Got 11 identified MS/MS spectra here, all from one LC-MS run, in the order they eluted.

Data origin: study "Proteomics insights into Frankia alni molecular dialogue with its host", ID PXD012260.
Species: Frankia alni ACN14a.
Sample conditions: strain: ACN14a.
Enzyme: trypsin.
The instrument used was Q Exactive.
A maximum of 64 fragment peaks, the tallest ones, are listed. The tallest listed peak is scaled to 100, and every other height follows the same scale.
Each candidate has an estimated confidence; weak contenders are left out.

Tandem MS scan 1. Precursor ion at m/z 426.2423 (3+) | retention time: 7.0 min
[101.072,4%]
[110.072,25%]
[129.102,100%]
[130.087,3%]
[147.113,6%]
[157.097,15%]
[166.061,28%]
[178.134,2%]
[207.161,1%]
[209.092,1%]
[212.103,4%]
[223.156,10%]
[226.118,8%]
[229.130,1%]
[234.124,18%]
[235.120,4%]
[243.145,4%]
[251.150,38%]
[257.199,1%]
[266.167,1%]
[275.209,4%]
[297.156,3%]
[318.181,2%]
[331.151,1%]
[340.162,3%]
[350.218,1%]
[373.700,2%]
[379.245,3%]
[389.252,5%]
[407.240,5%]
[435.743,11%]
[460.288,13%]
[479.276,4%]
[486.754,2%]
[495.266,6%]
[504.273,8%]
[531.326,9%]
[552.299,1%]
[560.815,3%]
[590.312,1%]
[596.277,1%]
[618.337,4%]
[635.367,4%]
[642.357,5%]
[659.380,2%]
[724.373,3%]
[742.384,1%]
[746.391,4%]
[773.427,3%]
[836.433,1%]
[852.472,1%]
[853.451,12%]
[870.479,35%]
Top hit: GVIHPNQAANKK
Reliability: 99%
Other contenders: none found
Neutral mass: 1275.705 Da
Fragment ions: 101.072 imm. Q; 110.072 imm. H; 129.102 a2; 130.087 y1-NH3; 147.113 y1; 157.097 b2; 212.103 internal-PN; 223.156 internal-IH-CO; 235.120 internal-HP; 243.145 internal-NK; 251.150 internal-IH; 257.199 y2-H2O; 266.167 y5 2+; 275.209 y2; 340.162 internal-PNQ; 350.218 internal-VIH; 373.700 b7 2+; 379.245 a4; 389.252 y3; 407.240 b4; 435.743 y8 2+; 460.288 y4; 504.273 y9 2+; 531.326 y5; 552.299 y10-NH3 2+; 560.815 y10 2+; 596.277 internal-PNQAAN; 618.337 b6; 642.357 y6-NH3; 659.380 y6; 746.391 b7; 773.427 y7; 853.451 y8-NH3; 870.479 y8

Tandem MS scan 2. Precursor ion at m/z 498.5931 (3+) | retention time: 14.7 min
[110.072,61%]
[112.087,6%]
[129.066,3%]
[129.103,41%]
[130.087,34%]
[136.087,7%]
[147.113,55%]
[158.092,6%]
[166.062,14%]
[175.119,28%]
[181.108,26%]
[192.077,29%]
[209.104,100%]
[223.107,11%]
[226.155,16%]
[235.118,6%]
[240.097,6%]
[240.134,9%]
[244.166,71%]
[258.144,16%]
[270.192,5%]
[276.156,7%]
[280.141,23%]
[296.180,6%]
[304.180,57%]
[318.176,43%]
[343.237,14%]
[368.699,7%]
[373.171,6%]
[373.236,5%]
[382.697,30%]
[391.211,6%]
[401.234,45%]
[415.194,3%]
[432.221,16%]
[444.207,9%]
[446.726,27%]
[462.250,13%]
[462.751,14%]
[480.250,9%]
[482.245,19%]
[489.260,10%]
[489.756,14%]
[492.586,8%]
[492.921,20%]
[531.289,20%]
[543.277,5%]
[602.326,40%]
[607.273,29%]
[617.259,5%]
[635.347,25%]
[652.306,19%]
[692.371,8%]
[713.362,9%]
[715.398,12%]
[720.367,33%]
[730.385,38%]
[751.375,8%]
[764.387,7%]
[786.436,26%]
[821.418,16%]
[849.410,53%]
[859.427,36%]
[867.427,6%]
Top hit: RLMPHEQAVQER
Reliability: 99%
Other contenders: none found
Neutral mass: 1492.757 Da
Fragment ions: 110.072 imm. H; 112.087 imm. R-NH3; 158.092 y1-NH3; 175.119 y1; 270.192 b2; 318.176 b5 2+; 373.236 a3; 382.697 b6 2+; 401.234 b3; 415.194 y3-NH3; 432.221 y3; 446.726 b7 2+; 482.245 b8 2+; 492.586 precursor-H2O 3+; 492.921 precursor-NH3 3+; 531.289 y4; 602.326 y5; 635.347 b5; 713.362 y6-NH3; 730.385 y6; 764.387 b6; 859.427 y7
Probable co-eluting peptide: AHASVADVPK/2 at m/z 497.77, with 147.113 y1; 209.104 b2; 244.166 y2; 280.141 b3; 343.237 y3; 652.306 b7; 715.398 y7; 751.375 b8; 786.436 y8

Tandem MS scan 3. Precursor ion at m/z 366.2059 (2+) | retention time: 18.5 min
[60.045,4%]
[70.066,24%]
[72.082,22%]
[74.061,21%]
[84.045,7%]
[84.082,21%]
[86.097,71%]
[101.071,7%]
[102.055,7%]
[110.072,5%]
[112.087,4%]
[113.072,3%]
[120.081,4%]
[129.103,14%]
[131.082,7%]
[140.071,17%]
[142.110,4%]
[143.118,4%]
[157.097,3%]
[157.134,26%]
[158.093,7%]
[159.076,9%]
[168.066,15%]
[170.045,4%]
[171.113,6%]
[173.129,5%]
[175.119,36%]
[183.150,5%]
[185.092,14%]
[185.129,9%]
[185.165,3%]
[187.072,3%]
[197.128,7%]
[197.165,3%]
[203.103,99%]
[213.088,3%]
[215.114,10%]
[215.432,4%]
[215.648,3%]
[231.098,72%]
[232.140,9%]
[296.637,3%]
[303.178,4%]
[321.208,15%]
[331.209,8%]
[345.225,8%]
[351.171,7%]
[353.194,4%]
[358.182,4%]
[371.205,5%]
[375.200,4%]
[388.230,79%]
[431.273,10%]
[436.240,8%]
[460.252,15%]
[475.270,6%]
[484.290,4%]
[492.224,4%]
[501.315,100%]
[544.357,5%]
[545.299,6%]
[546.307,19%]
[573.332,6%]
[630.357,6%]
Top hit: TEIGVGR
Reliability: 99%
Other contenders: none found
Neutral mass: 730.397 Da
Fragment ions: 72.082 imm. V; 74.061 a1; 84.045 imm. E-H2O; 86.097 imm. L/I; 102.055 imm. E; 112.087 imm. R-NH3; 129.103 internal-GV-CO; 143.118 internal-IG-CO; 157.097 internal-GV; 158.093 y1-NH3; 171.113 internal-IG; 175.119 y1; 203.103 a2; 213.088 b2-H2O; 215.114 y2-NH3; 231.098 b2; 232.140 y2; 331.209 y3; 371.205 y4-NH3; 388.230 y4; 484.290 y5-NH3; 501.315 y5; 630.357 y6

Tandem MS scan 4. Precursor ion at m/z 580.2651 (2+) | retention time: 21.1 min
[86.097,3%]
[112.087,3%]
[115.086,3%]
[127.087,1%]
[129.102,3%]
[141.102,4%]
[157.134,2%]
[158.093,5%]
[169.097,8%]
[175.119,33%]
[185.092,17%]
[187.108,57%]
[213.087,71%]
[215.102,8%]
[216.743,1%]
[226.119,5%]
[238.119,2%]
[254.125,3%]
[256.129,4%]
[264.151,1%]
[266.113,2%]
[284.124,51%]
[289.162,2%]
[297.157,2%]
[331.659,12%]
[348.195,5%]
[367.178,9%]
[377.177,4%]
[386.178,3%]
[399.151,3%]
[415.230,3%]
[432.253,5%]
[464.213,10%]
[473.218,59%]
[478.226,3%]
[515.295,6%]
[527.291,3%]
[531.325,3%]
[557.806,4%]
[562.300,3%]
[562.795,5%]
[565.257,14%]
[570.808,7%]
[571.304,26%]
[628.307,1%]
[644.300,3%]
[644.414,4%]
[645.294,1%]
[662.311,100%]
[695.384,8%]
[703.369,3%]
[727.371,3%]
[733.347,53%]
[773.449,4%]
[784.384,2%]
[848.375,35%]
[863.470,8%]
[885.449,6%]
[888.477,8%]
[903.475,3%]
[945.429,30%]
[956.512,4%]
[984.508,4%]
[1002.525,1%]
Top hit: DVPDAPSTSDR
Reliability: 99%
Other contenders: none found
Neutral mass: 1158.516 Da
Fragment ions: 112.087 imm. R-NH3; 141.102 internal-AP-CO; 158.093 y1-NH3; 169.097 internal-AP; 175.119 y1; 185.092 internal-PS; 187.108 a2; 213.087 internal-PD; 215.102 b2; 238.119 internal-APS-H2O; 256.129 internal-APS; 284.124 internal-PDA; 331.659 y6 2+; 367.178 y7 2+; 377.177 y3; 464.213 y9-H2O 2+; 473.218 y9 2+; 478.226 y4; 565.257 y5; 644.300 y6-H2O; 662.311 y6; 733.347 y7; 848.375 y8; 945.429 y9
Probable co-eluting peptide: NRDELVTGVR/2 at m/z 579.82, with 386.178 b3; 531.325 y5; 628.307 b5; 644.414 y6; 727.371 b6; 773.449 y7; 885.449 b8; 888.477 y8; 984.508 b9

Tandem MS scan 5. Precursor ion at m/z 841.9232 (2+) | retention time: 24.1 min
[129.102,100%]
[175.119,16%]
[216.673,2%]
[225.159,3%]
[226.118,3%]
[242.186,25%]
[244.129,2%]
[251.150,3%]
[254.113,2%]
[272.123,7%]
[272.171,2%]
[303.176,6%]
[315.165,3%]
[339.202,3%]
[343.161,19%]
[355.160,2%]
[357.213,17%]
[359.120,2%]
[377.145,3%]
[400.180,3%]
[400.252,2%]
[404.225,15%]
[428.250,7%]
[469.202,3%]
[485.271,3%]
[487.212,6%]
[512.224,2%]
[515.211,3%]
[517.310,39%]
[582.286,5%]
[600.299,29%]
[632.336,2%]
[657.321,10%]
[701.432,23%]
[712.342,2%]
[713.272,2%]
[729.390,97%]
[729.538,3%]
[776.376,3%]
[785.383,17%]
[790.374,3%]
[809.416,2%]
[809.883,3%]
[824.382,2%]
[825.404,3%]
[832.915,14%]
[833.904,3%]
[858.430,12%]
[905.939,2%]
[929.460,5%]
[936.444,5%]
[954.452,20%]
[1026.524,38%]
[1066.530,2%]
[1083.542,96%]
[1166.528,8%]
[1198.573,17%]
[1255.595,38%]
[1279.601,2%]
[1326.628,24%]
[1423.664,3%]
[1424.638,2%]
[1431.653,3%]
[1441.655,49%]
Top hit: LKDAGDGPAEPDITQR
Reliability: 99%
Other contenders: none found
Neutral mass: 1681.832 Da
Fragment ions: 175.119 y1; 225.159 b2-NH3; 226.118 internal-GPA; 242.186 b2; 244.129 internal-KD; 303.176 y2; 315.165 internal-KDA; 339.202 b3-H2O; 355.160 internal-GPAE; 357.213 b3; 359.120 internal-DAGD; 400.252 a4; 404.225 y3; 428.250 b4; 485.271 b5; 517.310 y4; 582.286 b6-H2O; 600.299 b6; 632.336 y5; 657.321 b7; 729.390 y6; 776.376 y15-H2O 2+; 785.383 y15 2+; 825.404 b9; 832.915 precursor-H2O 2+; 858.430 y7; 929.460 y8; 936.444 b10-H2O; 954.452 b10; 1026.524 y9; 1083.542 y10; 1166.528 b12; 1198.573 y11; 1255.595 y12; 1326.628 y13; 1424.638 y14-NH3; 1441.655 y14

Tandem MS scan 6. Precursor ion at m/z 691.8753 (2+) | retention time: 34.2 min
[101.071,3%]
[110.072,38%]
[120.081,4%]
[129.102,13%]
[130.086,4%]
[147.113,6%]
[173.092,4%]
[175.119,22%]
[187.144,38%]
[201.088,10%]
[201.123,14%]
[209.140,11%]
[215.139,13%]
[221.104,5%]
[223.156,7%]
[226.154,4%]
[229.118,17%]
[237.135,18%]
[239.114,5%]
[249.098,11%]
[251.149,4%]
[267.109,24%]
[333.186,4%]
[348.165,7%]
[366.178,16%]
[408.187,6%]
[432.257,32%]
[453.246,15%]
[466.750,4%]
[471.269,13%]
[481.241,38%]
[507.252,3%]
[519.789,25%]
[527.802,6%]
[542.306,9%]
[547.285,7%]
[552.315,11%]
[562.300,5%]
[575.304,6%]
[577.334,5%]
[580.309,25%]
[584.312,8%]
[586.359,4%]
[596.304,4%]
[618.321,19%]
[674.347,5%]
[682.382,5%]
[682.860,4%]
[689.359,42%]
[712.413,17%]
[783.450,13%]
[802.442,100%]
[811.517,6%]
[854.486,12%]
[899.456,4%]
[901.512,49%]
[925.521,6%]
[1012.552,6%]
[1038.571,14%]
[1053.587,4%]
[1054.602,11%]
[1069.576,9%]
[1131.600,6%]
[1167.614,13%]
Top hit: AELGSAAAGLAPAQR
Reliability: 90%
Other contenders: none found
Neutral mass: 1381.736 Da
Fragment ions: 101.071 imm. Q; 173.092 a2; 175.119 y1; 201.088 b2; 471.269 y4; 542.306 y5; 712.413 y7; 783.450 y8; 854.486 y9; 925.521 y10; 1012.552 y11; 1069.576 y12
Probable co-eluting peptide: TIEHVLAADVSAR/2 at m/z 691.38, with 215.139 b2; 333.186 y3; 432.257 y4; 481.241 b4; 547.285 y5; 580.309 b5; 618.321 y6; 689.359 y7; 802.442 y8; 901.512 y9; 1038.571 y10; 1167.614 y11

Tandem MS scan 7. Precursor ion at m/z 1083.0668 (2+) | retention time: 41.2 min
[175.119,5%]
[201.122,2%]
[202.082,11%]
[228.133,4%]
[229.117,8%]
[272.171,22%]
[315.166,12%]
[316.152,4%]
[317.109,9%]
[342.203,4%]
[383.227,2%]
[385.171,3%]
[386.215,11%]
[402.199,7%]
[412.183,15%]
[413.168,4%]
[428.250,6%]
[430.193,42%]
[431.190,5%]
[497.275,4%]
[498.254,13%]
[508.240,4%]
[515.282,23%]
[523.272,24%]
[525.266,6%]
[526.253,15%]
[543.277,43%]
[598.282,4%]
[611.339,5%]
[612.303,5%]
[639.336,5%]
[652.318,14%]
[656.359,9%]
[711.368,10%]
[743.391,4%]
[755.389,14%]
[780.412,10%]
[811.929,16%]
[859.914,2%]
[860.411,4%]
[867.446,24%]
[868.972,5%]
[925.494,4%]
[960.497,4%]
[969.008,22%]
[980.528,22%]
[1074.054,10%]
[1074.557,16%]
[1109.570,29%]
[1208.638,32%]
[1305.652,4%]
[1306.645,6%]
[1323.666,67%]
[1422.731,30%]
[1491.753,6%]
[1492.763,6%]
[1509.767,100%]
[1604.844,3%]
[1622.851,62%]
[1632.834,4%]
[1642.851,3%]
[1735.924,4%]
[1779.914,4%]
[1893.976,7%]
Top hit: LDSNIISVDVELSKEHNPR
Reliability: 99%
Other contenders: none found
Neutral mass: 2164.119 Da
Fragment ions: 175.119 y1; 201.122 a2; 202.082 internal-SN; 228.133 internal-NI; 229.117 b2; 272.171 y2; 315.166 internal-SNI; 316.152 b3; 317.109 internal-DSN; 342.203 internal-VEL; 386.215 y3; 402.199 a4; 412.183 b4-H2O; 413.168 b4-NH3; 428.250 internal-SNII; 430.193 b4; 515.282 a5; 523.272 y4; 525.266 b5-H2O; 526.253 b5-NH3; 543.277 b5; 639.336 b6-NH3; 652.318 y5; 656.359 b6; 743.391 b7; 755.389 y13 2+; 780.412 y6; 811.929 y14 2+; 867.446 y7; 925.494 y16 2+; 960.497 y17-NH3 2+; 969.008 y17 2+; 980.528 y8; 1074.054 precursor-H2O 2+; 1074.557 precursor-NH3 2+; 1109.570 y9; 1208.638 y10; 1305.652 y11-H2O; 1306.645 y11-NH3; 1323.666 y11; 1422.731 y12; 1491.753 y13-H2O; 1492.763 y13-H2O M+1; 1509.767 y13; 1604.844 y14-H2O; 1622.851 y14; 1642.851 b15; 1735.924 y15; 1779.914 b16

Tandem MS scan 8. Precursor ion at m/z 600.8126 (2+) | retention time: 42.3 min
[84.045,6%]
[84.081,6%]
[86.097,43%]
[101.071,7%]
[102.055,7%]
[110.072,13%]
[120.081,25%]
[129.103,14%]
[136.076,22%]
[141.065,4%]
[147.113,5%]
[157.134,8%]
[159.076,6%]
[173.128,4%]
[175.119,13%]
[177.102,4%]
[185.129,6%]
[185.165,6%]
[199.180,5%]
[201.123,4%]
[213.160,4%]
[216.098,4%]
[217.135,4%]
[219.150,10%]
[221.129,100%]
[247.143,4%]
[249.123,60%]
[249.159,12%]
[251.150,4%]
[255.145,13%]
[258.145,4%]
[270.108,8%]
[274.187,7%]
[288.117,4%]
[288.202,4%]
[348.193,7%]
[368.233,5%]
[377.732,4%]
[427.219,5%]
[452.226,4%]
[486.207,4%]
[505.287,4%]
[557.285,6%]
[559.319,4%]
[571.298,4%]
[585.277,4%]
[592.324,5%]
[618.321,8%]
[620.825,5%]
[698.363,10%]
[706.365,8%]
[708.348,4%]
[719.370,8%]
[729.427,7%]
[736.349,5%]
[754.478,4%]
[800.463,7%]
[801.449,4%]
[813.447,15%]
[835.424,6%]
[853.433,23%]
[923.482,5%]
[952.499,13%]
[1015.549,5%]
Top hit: TFVFNSHLHV
Reliability: 99%
Other contenders: none found
Neutral mass: 1199.611 Da
Fragment ions: 86.097 imm. L/I; 110.072 imm. H; 120.081 imm. F; 219.150 internal-FV-CO; 221.129 a2; 247.143 internal-FV; 249.123 b2; 251.150 internal-HL; 255.145 y2; 348.193 b3; 368.233 y3; 427.219 y7 2+; 452.226 internal-NSHL; 486.207 internal-FNSH; 505.287 y4; 592.324 y5; 706.365 y6; 835.424 y7-H2O; 853.433 y7; 952.499 y8
Probable co-eluting peptide: LASGAAGLAAELR/2 at m/z 600.34, with 175.119 y1; 185.129 b2; 288.202 y2; 559.319 y5; 729.427 y7; 800.463 y8; 1015.549 y11

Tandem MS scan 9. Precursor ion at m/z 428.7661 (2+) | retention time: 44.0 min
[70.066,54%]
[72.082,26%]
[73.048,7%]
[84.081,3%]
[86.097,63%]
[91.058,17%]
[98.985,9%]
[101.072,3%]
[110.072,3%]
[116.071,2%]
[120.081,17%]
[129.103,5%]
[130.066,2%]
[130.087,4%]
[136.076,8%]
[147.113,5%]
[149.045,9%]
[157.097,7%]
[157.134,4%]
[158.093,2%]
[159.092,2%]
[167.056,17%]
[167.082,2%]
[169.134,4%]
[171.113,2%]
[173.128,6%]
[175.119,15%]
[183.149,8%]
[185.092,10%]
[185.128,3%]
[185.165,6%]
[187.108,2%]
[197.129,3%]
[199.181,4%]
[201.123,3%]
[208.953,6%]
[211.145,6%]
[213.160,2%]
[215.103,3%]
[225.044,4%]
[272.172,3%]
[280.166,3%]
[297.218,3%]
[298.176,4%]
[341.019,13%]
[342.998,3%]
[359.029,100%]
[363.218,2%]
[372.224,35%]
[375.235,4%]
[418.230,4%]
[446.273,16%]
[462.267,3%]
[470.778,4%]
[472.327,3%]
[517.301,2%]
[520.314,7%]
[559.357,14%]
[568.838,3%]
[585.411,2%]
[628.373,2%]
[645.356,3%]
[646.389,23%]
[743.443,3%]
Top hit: LPSLASLR
Reliability: 99%
Other contenders: none found
Neutral mass: 855.518 Da
Fragment ions: 70.066 imm. P; 86.097 imm. L/I; 157.097 internal-PS-CO; 157.134 internal-LA-CO; 158.093 y1-NH3; 167.082 internal-PS-H2O; 173.128 internal-SL-CO; 175.119 y1; 183.149 a2; 185.092 internal-PS; 185.128 internal-LA; 201.123 internal-SL; 211.145 b2; 280.166 b3-H2O; 298.176 b3; 363.218 y7-H2O 2+; 372.224 y7 2+; 375.235 y3; 446.273 y4; 559.357 y5; 628.373 y6-H2O; 646.389 y6; 743.443 y7

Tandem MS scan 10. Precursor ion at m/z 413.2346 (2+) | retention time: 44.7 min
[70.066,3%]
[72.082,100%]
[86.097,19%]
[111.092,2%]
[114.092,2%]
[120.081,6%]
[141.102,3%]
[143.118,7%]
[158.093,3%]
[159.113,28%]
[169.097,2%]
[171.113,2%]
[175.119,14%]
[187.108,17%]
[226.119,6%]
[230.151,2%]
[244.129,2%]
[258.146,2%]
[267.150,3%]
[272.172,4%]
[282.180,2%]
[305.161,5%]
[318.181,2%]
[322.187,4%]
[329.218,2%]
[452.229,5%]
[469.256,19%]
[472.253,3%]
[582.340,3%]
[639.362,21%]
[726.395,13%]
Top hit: VSGIFFR
Reliability: 99%
Other contenders: none found
Neutral mass: 824.455 Da
Fragment ions: 72.082 imm. V; 86.097 imm. L/I; 120.081 imm. F; 143.118 internal-GI-CO; 158.093 y1-NH3; 159.113 a2; 169.097 b2-H2O; 171.113 internal-GI; 175.119 y1; 187.108 b2; 226.119 b3-H2O; 244.129 b3; 258.146 internal-SGI; 305.161 y2-NH3; 318.181 internal-GIF; 322.187 y2; 452.229 y3-NH3; 469.256 y3; 582.340 y4; 639.362 y5; 726.395 y6

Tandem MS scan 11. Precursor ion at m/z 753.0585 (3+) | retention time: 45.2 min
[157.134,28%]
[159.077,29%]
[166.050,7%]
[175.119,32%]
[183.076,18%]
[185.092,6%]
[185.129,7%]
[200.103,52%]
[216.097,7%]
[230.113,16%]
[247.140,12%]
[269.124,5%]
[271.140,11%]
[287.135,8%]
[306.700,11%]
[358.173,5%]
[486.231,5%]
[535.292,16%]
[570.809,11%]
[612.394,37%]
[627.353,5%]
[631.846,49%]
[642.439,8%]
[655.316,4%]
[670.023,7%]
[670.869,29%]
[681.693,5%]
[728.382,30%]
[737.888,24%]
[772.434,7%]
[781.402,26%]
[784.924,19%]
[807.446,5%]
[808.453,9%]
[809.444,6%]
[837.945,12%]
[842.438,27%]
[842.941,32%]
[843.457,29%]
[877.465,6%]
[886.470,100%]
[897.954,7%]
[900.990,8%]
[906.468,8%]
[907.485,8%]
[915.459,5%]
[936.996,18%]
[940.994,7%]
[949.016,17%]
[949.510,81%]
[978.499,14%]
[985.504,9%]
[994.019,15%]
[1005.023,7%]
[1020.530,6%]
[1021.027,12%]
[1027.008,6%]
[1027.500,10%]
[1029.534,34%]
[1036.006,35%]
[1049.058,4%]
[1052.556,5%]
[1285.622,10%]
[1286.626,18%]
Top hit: AQANTPLSPDGTFAEDRVLVR
Reliability: 99%
Other contenders: none found
Neutral mass: 2256.154 Da
Fragment ions: 175.119 y1; 183.076 b2-NH3; 200.103 b2; 269.124 internal-ANT-H2O; 271.140 b3; 287.135 internal-ANT; 486.231 b5; 631.846 y11 2+; 642.439 y5; 737.888 y13 2+; 781.402 y14 2+; 837.945 y15 2+; 877.465 y16-H2O 2+; 886.470 y16 2+; 936.996 y17 2+; 985.504 y18-NH3 2+; 994.019 y18 2+; 1020.530 y19-H2O 2+; 1021.027 y19-NH3 2+; 1029.534 y19 2+